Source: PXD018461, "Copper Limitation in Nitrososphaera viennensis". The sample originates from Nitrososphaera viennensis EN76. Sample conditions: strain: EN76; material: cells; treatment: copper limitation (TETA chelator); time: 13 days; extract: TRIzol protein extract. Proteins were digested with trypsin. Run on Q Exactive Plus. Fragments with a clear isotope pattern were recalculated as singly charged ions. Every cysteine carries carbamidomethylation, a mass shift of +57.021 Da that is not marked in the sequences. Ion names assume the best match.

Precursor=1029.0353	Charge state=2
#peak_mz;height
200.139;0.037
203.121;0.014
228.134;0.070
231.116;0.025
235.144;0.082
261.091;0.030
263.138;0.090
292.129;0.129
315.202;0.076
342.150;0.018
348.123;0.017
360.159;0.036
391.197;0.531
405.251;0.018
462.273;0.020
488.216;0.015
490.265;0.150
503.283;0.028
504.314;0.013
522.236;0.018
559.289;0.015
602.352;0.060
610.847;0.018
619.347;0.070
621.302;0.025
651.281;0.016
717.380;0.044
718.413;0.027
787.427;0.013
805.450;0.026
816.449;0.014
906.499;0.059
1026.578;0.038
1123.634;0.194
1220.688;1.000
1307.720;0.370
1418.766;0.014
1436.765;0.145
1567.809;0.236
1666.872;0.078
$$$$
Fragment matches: 200.139 -> y2-18, 203.121 -> VM-28 internal, 228.134 -> QV internal, 231.116 -> VM internal, 235.144 -> a2, 261.091 -> ME internal, 263.138 -> b2, 292.129 -> YQ internal, 315.202 -> y3, 342.150 -> VME-18 internal, 348.123 -> MES internal, 360.159 -> VME internal, 391.197 -> b3, 405.251 -> PPPI internal, 462.273 -> a4, 488.216 -> QVME internal, 490.265 -> b4, 503.283 -> y5, 522.236 -> YQVM internal, 602.352 -> y6, 610.847 -> y12^2+, 619.347 -> PPPIVD internal, 621.302 -> b5, 717.380 -> y7, 816.449 -> y8, 1026.578 -> y10, 1123.634 -> y11, 1220.688 -> y12, 1307.720 -> y13, 1418.766 -> y14-18, 1436.765 -> y14, 1567.809 -> y15, 1666.872 -> y16
Sequence: VYQVMESPPPIVDVSTPAK
Match probability: 99%
Also possible: none
Elemental formula: C93H149N21O29S | Error: +0.5 ppm | Explained intensity: 96% | Cleavages seen: 13 of 18 | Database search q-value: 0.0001 | Protein's organism: Nitrososphaera viennensis